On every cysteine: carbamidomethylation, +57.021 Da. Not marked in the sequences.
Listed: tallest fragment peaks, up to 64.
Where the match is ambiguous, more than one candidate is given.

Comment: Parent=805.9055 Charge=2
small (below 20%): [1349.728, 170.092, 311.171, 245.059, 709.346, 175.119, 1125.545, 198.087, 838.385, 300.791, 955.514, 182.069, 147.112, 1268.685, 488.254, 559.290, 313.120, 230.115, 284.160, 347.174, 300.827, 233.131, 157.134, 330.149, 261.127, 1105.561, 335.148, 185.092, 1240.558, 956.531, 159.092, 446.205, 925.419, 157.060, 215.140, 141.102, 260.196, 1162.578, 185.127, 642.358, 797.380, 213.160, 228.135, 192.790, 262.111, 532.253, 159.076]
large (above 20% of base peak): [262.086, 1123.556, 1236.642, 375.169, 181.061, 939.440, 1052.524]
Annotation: y1 = 175.119; y2 = 335.148; y5 = 709.346; y6 = 838.385; y7 = 939.440; y8 = 1052.524; y9 = 1123.556; y10 = 1236.642; y11 = 1349.728; b2 = 262.086; b3 = 375.169; b4 = 488.254; b5 = 559.290; b2-64 = 198.087; b2-17 = 245.059; b3-64 = 311.171; a3 = 347.174; int(IA-28) = 157.134; int(IA) = 185.127; int(LT) = 215.140; int(M(ox)I-28) = 233.131; int(M(ox)I) = 261.127
Rank 1: NM(ox)IIALTENFLCR [99%]
Calculated mass: 1609.7956 Da
Precursor error: +0.5 ppm
Share of listed intensity explained: 72%
From protein: UDP-glucuronosyltransferase 1A1 (Ugt1a1, Q64550)
Location: 214-226
Taxon: Rattus norvegicus
Neutral mass: 1609.796 Da

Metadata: Organism(s): Rattus norvegicus. Conditions of this sample: strain: Sprague-Dawley; material: liver; treatment: none (standard diet alone); dose: 0 mg/kg body weight; medium: standard diet; time: 12 weeks. Cleavage enzyme: trypsin. Setup: Q Exactive, HCD.